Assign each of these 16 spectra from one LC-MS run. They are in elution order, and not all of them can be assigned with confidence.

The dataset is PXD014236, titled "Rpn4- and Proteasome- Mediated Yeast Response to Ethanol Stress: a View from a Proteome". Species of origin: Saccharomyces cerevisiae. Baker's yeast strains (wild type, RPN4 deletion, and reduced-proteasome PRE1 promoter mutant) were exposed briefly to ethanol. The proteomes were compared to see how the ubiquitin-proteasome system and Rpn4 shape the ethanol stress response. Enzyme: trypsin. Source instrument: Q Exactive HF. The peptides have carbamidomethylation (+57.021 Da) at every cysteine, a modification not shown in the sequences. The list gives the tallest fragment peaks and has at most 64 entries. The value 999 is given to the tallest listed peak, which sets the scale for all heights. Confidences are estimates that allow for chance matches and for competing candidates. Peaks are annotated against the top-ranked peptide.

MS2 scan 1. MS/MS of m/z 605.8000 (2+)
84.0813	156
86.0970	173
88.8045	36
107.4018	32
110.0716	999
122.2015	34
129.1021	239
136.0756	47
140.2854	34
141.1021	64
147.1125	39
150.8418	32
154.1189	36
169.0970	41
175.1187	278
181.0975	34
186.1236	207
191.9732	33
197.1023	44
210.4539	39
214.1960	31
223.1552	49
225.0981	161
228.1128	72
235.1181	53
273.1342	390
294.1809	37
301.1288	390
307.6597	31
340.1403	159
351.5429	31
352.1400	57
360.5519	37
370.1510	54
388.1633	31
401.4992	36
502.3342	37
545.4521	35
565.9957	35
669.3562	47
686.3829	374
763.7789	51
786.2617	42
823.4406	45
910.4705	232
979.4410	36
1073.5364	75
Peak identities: 175.1187 is y1 | 686.3829 is y6 | 823.4406 is y7 | 910.4705 is y8 | 1073.5364 is y9 | 301.1288 is b2 | 388.1633 is b3 | 669.3562 is y6-17 | 370.1510 is b3-18 | 273.1342 is a2 | 197.1023 is SH-28 internal | 225.0981 is SH internal | 235.1181 is HP internal | 86.0970 is imm(L/I) | 110.0716 is imm(H) | 136.0756 is imm(Y)
Matches:
#1 HYSHPTLAER (near certain)
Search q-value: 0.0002

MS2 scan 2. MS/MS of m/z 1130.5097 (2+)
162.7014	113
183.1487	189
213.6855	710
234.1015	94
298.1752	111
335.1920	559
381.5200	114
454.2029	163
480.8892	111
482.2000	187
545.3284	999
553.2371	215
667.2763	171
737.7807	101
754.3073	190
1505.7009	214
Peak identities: 335.1920 is y3 | 545.3284 is y5 | 1505.7009 is y15 | 482.2000 is b5 | 553.2371 is b6 | 667.2763 is b7 | 754.3073 is b8 | 454.2029 is a5 | 298.1752 is PIS internal
Matches:
#1 AEGSHANSPDSSNSNGTTPISTK with an M+1 precursor (very likely)
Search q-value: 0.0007

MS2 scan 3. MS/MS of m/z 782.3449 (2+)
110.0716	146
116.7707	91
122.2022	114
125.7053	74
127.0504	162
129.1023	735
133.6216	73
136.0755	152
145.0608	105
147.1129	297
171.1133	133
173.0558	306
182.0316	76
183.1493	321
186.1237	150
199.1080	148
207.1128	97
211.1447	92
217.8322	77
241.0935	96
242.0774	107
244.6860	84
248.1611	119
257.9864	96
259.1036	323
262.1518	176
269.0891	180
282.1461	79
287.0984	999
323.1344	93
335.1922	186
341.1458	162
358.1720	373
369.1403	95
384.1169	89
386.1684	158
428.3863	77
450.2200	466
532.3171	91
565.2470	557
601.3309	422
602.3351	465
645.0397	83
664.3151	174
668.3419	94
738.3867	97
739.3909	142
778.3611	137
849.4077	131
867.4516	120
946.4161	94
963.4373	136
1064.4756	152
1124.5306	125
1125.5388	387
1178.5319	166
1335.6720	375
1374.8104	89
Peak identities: 147.1129 is y1 | 248.1611 is y2 | 335.1922 is y3 | 450.2200 is y4 | 565.2470 is y5 | 664.3151 is y6 | 778.3611 is y7 | 963.4373 is y9 | 1064.4756 is y10 | 1178.5319 is y11 | 173.0558 is b2 | 287.0984 is b3 | 386.1684 is b4 | 129.1023 is y1-18 | 946.4161 is y9-17 | 269.0891 is b3-18 | 369.1403 is b4-17 | 145.0608 is a2 | 259.1036 is a3 | 358.1720 is a4
Matches:
#1 N[Deamidated]GNVNTNANVDDSTK (very likely)
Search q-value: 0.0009

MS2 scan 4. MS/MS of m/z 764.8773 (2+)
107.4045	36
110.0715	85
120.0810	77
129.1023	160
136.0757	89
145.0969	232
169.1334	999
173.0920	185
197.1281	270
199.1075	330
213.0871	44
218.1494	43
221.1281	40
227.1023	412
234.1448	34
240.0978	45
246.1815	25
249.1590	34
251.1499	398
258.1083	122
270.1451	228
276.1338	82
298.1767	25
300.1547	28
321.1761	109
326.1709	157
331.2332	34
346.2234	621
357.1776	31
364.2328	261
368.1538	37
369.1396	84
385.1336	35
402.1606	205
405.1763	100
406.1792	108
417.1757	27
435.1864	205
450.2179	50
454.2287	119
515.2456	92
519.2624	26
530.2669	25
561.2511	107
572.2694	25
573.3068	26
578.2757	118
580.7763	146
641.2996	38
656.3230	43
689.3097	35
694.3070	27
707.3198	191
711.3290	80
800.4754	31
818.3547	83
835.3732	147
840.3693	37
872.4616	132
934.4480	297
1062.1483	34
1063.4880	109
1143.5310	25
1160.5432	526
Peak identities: 234.1448 is y2 | 321.1761 is y3 | 450.2179 is y4 | 578.2757 is y5 | 707.3198 is y6 | 835.3732 is y7 | 934.4480 is y8 | 1063.4880 is y9 | 1160.5432 is y10 | 580.7763 is y10^2+ | 173.0920 is b2 | 270.1451 is b3 | 129.1023 is y1-18 | 561.2511 is y5-17 | 689.3097 is y6-18 | 818.3547 is y7-17 | 145.0969 is a2 | 326.1709 is VPE internal | 357.1776 is EVQ internal | 454.2287 is PEVQ internal | 711.3290 is PEVQEQ internal
Matches:
#1 TAPVPEVQEQESSK (near certain)
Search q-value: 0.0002

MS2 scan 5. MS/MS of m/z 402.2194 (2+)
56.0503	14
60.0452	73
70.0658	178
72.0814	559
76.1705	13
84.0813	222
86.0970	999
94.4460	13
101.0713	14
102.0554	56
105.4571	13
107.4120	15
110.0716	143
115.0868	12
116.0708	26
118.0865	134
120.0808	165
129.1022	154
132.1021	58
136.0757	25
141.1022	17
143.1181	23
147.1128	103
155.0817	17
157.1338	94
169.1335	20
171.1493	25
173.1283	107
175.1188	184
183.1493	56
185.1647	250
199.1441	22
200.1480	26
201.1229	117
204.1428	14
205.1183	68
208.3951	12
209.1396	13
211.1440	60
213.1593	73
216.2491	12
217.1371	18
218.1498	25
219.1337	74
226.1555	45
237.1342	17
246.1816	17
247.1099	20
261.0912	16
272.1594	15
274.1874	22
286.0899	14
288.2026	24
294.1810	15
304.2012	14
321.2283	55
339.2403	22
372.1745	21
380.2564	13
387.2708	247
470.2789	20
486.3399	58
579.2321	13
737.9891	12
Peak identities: 118.0865 is y1 | 205.1183 is y2 | 226.1555 is b2 | 339.2403 is b3 | 470.2789 is b4 | 321.2283 is b3-18 | 183.1493 is PL-28 internal | 211.1440 is PL internal | 261.0912 is ME internal | 60.0452 is imm(S) | 70.0658 is imm(P) | 72.0814 is imm(V) | 84.0813 is imm(K-17) | 86.0970 is imm(L/I) | 102.0554 is imm(E)
Matches:
#1 KPLMESV (toss-up)

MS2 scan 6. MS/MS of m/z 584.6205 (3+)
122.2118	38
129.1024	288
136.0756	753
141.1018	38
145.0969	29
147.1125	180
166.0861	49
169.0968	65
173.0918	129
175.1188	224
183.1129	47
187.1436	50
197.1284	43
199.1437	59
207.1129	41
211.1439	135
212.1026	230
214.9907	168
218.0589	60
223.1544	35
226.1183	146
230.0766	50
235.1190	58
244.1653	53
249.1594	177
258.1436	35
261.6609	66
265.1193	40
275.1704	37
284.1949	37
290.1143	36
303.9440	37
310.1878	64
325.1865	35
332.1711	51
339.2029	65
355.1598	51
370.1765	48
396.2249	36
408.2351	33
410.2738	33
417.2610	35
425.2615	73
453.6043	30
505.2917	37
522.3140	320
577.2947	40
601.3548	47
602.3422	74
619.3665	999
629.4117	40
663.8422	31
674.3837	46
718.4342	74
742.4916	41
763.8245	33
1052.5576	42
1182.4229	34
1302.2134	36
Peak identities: 175.1188 is y1 | 425.2615 is y3 | 522.3140 is y4 | 261.6609 is y4^2+ | 619.3665 is y5 | 310.1878 is y5^2+ | 718.4342 is y6 | 1052.5576 is y9 | 408.2351 is y3-17 | 505.2917 is y4-17 | 602.3422 is y5-17 | 197.1284 is VP internal | 230.0766 is ND internal | 235.1190 is PH internal | 332.1711 is PPH internal | 136.0756 is imm(Y)
Matches:
#1 INDNNENGYVPPHLR (very likely)
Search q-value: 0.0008

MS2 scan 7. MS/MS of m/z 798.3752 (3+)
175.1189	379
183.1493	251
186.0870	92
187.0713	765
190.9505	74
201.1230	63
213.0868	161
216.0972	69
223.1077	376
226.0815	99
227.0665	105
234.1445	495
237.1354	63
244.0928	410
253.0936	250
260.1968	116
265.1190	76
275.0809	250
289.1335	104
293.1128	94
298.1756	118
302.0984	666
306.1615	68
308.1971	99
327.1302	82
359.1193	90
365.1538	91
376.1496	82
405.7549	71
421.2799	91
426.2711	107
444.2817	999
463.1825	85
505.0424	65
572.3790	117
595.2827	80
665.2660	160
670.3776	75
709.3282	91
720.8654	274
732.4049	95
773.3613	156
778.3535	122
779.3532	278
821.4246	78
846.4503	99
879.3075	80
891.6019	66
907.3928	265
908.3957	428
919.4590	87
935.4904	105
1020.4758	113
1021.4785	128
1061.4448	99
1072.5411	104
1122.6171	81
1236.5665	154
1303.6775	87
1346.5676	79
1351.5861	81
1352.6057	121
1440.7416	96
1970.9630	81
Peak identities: 234.1445 is y2 | 444.2817 is y4 | 572.3790 is y5 | 732.4049 is y6 | 846.4503 is y7 | 1303.6775 is y12 | 1440.7416 is y13 | 720.8654 is y13^2+ | 187.0713 is b2 | 302.0984 is b3 | 426.2711 is y4-18 | 298.1756 is PLS internal
Matches:
#1 GEDASYETVHDATGINCKPLSK with an M+1 precursor (very likely)
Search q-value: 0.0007

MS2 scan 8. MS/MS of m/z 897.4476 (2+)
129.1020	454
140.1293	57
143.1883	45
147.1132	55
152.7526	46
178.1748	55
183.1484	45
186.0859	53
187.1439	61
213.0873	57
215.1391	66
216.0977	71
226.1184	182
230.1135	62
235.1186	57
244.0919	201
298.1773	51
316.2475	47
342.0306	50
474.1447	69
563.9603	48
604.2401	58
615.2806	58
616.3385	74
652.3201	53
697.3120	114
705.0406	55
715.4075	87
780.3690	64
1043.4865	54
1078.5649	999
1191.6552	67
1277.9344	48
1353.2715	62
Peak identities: 616.3385 is y5 | 715.4075 is y6 | 1078.5649 is y9 | 244.0919 is b2 | 474.1447 is b4 | 697.3120 is b6-18 | 216.0977 is a2 | 235.1186 is PH internal
Matches:
#1 NEDDKLPHEVAEQLR with an M+1 precursor (very likely)
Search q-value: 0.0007

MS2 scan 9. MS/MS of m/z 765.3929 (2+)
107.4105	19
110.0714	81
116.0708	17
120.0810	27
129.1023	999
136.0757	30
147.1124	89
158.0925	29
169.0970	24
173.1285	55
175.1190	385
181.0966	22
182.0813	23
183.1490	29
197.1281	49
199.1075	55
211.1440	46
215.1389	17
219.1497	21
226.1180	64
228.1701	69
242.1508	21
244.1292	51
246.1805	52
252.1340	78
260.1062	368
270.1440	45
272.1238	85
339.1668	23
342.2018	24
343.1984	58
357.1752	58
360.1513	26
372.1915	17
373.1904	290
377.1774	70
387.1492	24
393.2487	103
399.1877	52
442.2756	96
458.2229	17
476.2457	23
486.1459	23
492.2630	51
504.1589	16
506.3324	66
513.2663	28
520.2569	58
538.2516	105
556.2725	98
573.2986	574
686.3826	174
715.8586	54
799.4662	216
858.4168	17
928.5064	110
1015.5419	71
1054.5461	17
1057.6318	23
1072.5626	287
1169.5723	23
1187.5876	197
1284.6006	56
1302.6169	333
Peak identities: 175.1190 is y1 | 377.1774 is y3 | 476.2457 is y4 | 573.2986 is y5 | 686.3826 is y6 | 799.4662 is y7 | 928.5064 is y8 | 1015.5419 is y9 | 1072.5626 is y10 | 1187.5876 is y11 | 1302.6169 is y12 | 715.8586 is y13^2+ | 228.1701 is b2 | 343.1984 is b3 | 458.2229 is b4 | 1054.5461 is b10 | 158.0925 is y1-17 | 360.1513 is y3-17 | 556.2725 is y5-17 | 1169.5723 is y11-18 | 1284.6006 is y12-18 | 211.1440 is b2-17 | 197.1281 is PV internal | 244.1292 is KD internal | 399.1877 is PVSD internal
Matches:
#1 VKDDGSELLPVSDR (near certain)
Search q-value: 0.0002

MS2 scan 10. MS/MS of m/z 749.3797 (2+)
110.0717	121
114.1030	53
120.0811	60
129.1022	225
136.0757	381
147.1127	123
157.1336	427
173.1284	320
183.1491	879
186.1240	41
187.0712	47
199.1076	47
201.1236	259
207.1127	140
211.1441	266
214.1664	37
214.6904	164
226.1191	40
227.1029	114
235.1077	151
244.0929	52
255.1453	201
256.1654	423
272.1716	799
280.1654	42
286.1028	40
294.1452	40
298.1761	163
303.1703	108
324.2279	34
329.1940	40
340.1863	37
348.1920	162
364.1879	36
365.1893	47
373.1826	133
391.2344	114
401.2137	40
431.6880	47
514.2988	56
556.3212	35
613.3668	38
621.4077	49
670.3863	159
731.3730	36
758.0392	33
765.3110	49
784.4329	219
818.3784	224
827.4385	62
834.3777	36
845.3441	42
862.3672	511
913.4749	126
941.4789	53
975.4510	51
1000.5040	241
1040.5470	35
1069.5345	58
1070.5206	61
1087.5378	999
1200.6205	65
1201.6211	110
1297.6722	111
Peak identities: 272.1716 is y2 | 401.2137 is y3 | 514.2988 is y4 | 613.3668 is y5 | 670.3863 is y6 | 784.4329 is y7 | 913.4749 is y8 | 1000.5040 is y9 | 1087.5378 is y10 | 1200.6205 is y11 | 1297.6722 is y12 | 255.1453 is y2-17 | 1069.5345 is y10-18 | 1070.5206 is y10-17 | 280.1654 is PIS-18 internal | 298.1761 is PIS internal | 340.1863 is EPI internal
Matches:
#1 AEPISSENGVLEPR (near certain)
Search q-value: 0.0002

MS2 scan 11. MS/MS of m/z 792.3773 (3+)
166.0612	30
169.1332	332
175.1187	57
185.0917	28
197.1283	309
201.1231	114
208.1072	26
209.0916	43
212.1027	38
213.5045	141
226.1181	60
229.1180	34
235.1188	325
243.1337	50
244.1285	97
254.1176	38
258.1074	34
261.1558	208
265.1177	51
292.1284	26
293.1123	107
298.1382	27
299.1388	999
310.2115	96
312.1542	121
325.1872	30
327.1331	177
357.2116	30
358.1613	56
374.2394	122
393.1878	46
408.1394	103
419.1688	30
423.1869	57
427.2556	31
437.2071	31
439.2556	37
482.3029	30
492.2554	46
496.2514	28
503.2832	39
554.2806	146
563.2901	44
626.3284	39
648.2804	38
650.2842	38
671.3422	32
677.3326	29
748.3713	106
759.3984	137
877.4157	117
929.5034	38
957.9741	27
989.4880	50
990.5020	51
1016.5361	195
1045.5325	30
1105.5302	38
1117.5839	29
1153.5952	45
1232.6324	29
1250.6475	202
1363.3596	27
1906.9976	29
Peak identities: 261.1558 is y2 | 374.2394 is y3 | 503.2832 is y4 | 759.3984 is y7 | 929.5034 is y9 | 1016.5361 is y10 | 1153.5952 is y11 | 1250.6475 is y12 | 327.1331 is b2 | 244.1285 is y2-17 | 357.2116 is y3-17 | 1232.6324 is y12-18 | 299.1388 is a2 | 169.1332 is PV-28 internal | 197.1283 is PV internal | 235.1188 is PH internal | 243.1337 is LE internal | 265.1177 is YE-28 internal | 293.1123 is YE internal | 310.2115 is PVL internal | 312.1542 is DPV internal | 358.1613 is LED internal | 393.1878 is PHSA internal | 408.1394 is YED internal | 439.2556 is PVLE internal | 492.2554 is PHSAV internal | 554.2806 is PVLED internal | 563.2901 is PHSAVA internal
Matches:
#1 YYEDPVLEDPHSAVANAELNK with an M+1 precursor (very likely)
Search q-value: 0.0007

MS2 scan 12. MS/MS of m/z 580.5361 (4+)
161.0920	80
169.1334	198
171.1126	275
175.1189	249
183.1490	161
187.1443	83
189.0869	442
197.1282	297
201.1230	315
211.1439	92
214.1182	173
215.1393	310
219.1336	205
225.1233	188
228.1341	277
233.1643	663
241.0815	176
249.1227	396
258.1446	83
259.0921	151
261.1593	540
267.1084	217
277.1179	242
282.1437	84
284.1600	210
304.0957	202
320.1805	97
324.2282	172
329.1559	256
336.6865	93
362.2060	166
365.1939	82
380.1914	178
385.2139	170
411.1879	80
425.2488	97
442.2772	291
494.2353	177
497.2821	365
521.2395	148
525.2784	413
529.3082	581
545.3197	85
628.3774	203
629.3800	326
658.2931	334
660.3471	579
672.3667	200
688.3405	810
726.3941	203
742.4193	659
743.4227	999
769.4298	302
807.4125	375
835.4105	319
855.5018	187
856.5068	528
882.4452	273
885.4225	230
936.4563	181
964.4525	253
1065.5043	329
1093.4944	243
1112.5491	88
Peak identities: 261.1593 is y2 | 521.2395 is y4 | 658.2931 is y5 | 885.4225 is y7 | 1112.5491 is y10 | 329.1559 is b3 | 525.2784 is b5 | 688.3405 is b6 | 835.4105 is b7 | 964.4525 is b8 | 1093.4944 is b9 | 497.2821 is a5 | 660.3471 is a6 | 807.4125 is a7 | 936.4563 is a8 | 1065.5043 is a9 | 228.1341 is GAV internal | 365.1939 is NLH internal | 380.1914 is LHE internal | 494.2353 is NLHE internal
Matches:
#1 DGRPVYFEELGAVNLHEMNK with an M+1 precursor (near certain)
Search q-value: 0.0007

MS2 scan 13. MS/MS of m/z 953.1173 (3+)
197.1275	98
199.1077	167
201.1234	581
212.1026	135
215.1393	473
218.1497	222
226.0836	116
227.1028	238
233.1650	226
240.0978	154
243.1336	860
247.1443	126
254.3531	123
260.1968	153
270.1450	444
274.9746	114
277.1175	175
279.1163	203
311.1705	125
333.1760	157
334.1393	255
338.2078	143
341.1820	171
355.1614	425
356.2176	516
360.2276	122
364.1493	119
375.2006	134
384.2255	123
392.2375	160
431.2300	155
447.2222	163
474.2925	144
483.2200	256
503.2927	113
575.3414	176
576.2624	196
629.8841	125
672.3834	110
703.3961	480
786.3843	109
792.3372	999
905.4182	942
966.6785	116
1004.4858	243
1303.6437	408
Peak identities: 218.1497 is y2 | 333.1760 is y3 | 447.2222 is y4 | 576.2624 is y5 | 792.3372 is y7 | 905.4182 is y8 | 1004.4858 is y9 | 201.1234 is b2 | 270.1450 is b3-18 | 341.1820 is b4-18 | 334.1393 is AFD internal | 355.1614 is PEQ internal | 364.1493 is DFT internal | 483.2200 is PEQQ internal
Matches:
#1 SISAAFDFTSGSISPEQQVISEENDAK (very likely)
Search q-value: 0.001

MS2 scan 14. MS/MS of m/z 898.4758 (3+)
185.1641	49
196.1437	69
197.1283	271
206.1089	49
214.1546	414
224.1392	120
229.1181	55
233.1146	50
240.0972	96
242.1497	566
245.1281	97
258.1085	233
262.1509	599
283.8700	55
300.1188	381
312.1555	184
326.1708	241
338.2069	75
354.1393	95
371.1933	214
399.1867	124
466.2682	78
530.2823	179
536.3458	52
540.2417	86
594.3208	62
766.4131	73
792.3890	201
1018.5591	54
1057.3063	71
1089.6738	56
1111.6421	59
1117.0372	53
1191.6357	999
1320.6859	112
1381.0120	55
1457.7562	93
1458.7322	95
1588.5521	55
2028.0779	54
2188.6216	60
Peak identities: 262.1509 is y2 | 540.2417 is y4 | 766.4131 is y6 | 1191.6357 is y10 | 1320.6859 is y11 | 1457.7562 is y12 | 242.1497 is b2 | 245.1281 is y2-17 | 224.1392 is b2-18 | 338.2069 is b3-17 | 466.2682 is b4-17 | 594.3208 is b5-18 | 1018.5591 is b9-18 | 214.1546 is a2 | 197.1283 is VP internal | 229.1181 is EV internal | 240.0972 is QE-18 internal | 258.1085 is QE internal | 326.1708 is EVP internal | 354.1393 is SHE internal | 371.1933 is IQE internal
Matches:
#1 QLIQEVPLDLSHEPISQLIYDSR (very likely)
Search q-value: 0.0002

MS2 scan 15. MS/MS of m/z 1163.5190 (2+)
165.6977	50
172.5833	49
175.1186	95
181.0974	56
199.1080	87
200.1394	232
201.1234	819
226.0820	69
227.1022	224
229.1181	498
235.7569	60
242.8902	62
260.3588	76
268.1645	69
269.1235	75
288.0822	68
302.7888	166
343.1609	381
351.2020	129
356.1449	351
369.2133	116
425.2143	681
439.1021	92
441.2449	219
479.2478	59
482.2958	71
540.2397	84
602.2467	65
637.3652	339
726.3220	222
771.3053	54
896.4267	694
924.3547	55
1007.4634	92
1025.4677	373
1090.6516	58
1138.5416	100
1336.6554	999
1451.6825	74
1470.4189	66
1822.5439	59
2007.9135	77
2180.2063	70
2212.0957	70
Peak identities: 175.1186 is y1 | 425.2143 is y3 | 540.2397 is y4 | 726.3220 is y5 | 896.4267 is y7 | 1025.4677 is y8 | 1138.5416 is y9 | 1336.6554 is y11 | 1451.6825 is y12 | 229.1181 is b2 | 343.1609 is b3 | 1007.4634 is y8-18 | 201.1234 is a2 | 181.0974 is PT-18 internal | 199.1080 is PT internal
Matches:
#1 DLNIGDSCDPTIEGIWDSYR (near certain)
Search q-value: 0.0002

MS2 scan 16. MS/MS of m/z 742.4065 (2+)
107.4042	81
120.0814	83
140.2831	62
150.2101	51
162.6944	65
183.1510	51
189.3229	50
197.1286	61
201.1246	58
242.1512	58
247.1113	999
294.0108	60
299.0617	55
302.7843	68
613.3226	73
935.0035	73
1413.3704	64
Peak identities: 247.1113 is y2 | 242.1512 is b2 | 613.3226 is b5
Matches:
#1 QIEELVEAIVLPM (likely)